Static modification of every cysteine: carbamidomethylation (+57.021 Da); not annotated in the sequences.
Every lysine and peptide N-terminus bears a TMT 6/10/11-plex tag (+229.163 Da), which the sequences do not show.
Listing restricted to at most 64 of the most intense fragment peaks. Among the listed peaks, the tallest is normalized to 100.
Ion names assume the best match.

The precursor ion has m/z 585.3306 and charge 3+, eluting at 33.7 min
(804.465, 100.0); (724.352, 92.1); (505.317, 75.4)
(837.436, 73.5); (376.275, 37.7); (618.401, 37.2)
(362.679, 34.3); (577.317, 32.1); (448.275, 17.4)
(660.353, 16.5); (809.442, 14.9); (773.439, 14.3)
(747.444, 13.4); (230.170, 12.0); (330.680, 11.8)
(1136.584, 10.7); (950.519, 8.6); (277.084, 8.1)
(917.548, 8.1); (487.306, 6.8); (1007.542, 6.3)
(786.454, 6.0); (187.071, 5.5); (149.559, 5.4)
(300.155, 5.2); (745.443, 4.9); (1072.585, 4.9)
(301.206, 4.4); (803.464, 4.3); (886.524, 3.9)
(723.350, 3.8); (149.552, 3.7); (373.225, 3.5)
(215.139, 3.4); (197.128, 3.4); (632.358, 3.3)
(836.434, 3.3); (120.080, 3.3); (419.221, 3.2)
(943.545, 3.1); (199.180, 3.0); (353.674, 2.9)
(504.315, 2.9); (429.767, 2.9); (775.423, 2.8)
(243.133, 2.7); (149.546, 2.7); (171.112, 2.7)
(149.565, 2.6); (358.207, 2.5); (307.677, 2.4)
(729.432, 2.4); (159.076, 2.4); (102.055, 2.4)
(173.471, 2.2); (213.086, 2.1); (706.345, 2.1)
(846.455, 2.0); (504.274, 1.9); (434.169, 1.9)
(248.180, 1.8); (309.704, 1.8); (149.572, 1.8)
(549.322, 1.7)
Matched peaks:
376.275 y1 +K
505.317 y2 +E
618.401 y3 +I
309.704 y3 2+
747.444 y4 +E
804.465 y5 +G
917.548 y6 +I
301.206 b1 +A
448.275 b2 +F
577.317 b3 +E
724.352 b4 +M(+15.99)
837.436 b5 +L
950.519 b6 +I
1007.542 b7 +G
1136.584 b8 +E
487.306 y2-H2O
729.432 y4-H2O
786.454 y5-H2O
660.353 b4-CH4SO
706.345 b4-H2O
773.439 b5-CH4SO
886.524 b6-CH4SO
943.545 b7-CH4SO
1072.585 b8-CH4SO
549.322 a3
809.442 a5
159.076 int. GE-CO
171.112 int. IG
187.071 int. GE
215.139 int. EI-CO
243.133 int. EI
277.084 int. EM(+15.99)
300.155 int. IGE
102.055 E immonium
120.080 F immonium
230.170 whole tag
Interpretation: AFEM(+15.99)LIGEIEK
Confidence: firm
PTMs: oxidation on M4; Molecular formula: C74[13C]8H134N14[15N]2O23S; Calculated monoisotopic mass: 1752.9738 Da; Error: -2.2 ppm; Intensity explained: 84%; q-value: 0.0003; Organism: Chaetomium thermophilum; Residues whose order the peaks leave open: none

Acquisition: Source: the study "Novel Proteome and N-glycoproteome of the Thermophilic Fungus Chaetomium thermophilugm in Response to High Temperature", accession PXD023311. The material is from Thermochaetoides thermophila. Recorded for this sample: strain: CGMCC 3.17990; material: mycelium; medium: CCM medium; time: 3 days growth; temperature: 30, 50 and 55 °C mixed in one TMT set; fraction: 17. Peptides were produced with trypsin as the protease. For these measurements the instrument was Q Exactive Plus and fragmentation was done by HCD.